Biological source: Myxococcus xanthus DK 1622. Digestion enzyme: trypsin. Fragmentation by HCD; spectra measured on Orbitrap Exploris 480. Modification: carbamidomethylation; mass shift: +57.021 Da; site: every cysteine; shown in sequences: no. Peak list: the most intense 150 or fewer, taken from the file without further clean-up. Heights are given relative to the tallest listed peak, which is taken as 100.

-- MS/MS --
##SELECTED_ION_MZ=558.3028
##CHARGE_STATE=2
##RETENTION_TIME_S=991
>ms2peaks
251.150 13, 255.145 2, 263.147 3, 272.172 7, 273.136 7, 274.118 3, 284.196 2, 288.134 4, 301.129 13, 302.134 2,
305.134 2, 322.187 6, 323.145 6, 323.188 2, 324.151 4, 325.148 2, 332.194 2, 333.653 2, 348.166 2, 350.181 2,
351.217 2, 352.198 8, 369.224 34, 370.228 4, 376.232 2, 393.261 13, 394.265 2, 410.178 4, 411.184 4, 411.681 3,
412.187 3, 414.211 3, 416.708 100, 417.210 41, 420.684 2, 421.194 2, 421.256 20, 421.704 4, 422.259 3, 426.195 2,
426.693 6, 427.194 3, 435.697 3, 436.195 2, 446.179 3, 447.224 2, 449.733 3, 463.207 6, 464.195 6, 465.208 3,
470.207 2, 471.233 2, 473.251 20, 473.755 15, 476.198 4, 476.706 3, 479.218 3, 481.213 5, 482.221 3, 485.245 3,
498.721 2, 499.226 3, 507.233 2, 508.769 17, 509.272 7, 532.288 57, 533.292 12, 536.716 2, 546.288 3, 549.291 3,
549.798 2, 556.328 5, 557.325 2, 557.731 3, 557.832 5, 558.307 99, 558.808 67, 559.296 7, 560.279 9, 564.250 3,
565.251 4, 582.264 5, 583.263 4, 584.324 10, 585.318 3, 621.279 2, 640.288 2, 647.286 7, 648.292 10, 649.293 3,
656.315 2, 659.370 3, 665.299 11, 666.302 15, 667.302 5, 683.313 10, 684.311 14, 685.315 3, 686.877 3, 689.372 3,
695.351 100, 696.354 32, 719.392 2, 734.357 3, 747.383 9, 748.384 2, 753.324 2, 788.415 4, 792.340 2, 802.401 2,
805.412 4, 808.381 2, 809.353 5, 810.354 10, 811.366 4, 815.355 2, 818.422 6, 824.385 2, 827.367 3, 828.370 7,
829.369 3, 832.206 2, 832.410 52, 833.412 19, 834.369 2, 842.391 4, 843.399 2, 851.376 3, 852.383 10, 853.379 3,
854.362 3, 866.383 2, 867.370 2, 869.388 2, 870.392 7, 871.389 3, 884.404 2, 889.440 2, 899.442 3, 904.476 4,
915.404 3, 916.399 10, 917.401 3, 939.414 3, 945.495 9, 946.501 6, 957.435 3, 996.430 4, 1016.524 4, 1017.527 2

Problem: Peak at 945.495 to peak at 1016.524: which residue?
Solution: They sit 71.029 apart, and that matches alanine (A) (residue mass 71.037).

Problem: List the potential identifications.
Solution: VAIHYYPPR
Estimated confidence: 99%
Not ruled out: -

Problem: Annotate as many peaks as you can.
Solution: 695.35 y(5), 416.71 y(6)++, 558.31 prec++, 558.81 prec++ 13C, 532.29 y(4), 832.41 y(6), 417.21 y(6)++ 13C, 369.22 y(3), 696.35 y(5) 13C, 473.25 y(7)++, 421.26 b(4), 833.41 y(6) 13C, 508.77 y(8)++, 473.76 y(7)++ 13C, 301.13 HY internal, 393.26 a(4), 251.15 IH internal, 533.29 y(4) 13C, 584.32 b(5), 945.50 y(7), 747.38 b(6), 352.20 y(3)-NH3, 509.27 y(8)++ 13C, 272.17 y(2), 273.14 HY-CO internal, 946.50 y(7) 13C, 322.19 AIH internal, 464.20 HYY internal, 556.33 a(5), 1016.52 y(8), 370.23 y(3) 13C, 414.21 IHY internal, 422.26 b(4) 13C, 1017.53 y(8) 13C, 719.39 a(6), 255.15 y(2)-NH3, 351.22 y(3)-H2O, 284.20 b(3), 748.38 b(6) 13C, 302.13 HY internal 13C, 323.19 AIH internal 13C, 394.27 a(4) 13C

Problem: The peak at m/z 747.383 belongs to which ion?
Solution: m/z: 747.383 | Ion: b(6) | Description: the first 6 residues (VAIHYY), charge 1+